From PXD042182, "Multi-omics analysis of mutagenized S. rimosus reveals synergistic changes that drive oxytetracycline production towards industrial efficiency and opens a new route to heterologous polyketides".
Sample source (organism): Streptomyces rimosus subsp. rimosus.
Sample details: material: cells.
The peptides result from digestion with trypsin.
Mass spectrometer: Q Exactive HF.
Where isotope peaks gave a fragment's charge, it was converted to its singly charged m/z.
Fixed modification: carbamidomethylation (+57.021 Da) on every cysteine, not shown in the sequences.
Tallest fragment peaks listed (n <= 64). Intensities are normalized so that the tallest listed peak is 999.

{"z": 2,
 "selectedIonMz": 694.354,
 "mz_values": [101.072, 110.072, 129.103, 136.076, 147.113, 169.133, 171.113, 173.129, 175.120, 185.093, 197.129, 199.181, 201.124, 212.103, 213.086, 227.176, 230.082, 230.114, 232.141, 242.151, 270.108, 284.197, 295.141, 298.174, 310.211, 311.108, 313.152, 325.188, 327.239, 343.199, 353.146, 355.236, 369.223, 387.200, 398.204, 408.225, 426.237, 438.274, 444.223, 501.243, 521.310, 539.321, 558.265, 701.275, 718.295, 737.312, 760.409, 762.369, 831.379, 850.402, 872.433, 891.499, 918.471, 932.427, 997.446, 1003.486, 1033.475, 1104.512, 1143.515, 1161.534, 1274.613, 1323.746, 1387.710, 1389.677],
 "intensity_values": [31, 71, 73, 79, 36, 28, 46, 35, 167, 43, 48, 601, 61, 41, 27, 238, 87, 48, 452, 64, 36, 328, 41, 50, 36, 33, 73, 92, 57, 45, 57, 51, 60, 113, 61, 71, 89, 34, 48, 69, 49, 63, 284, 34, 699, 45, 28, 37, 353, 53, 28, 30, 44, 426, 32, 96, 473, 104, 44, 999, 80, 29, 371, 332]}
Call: ILGATTICGGPDGR
Probability: 99%
Theoretical neutral mass: 1386.6925 Da
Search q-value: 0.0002
Organism: Streptomyces rimosus
Measured neutral mass: 1386.693 Da
Stretches of unproven order: P11-D12
Interpreted peaks: 171.113 = int. LG; 175.120 = y1; 185.093 = int. PD-CO; 199.181 = a2; 212.103 = int. GGP; 213.086 = int. PD; 227.176 = b2; 230.114 = int. GAT; 232.141 = y2; 242.151 = int. LGA; 270.108 = int. GPD; 284.197 = b3; 327.239 = a4; 343.199 = int. LGAT; 355.236 = b4; 438.274 = b5-H2O; 444.223 = y4; 501.243 = y5; 539.321 = b6-H2O; 558.265 = y6; 701.275 = y7-NH3; 718.295 = y7; 831.379 = y8; 932.427 = y9; 1033.475 = y10; 1104.512 = y11; 1143.515 = y12-H2O; 1161.534 = y12; 1274.613 = y13; 1387.710 = precursor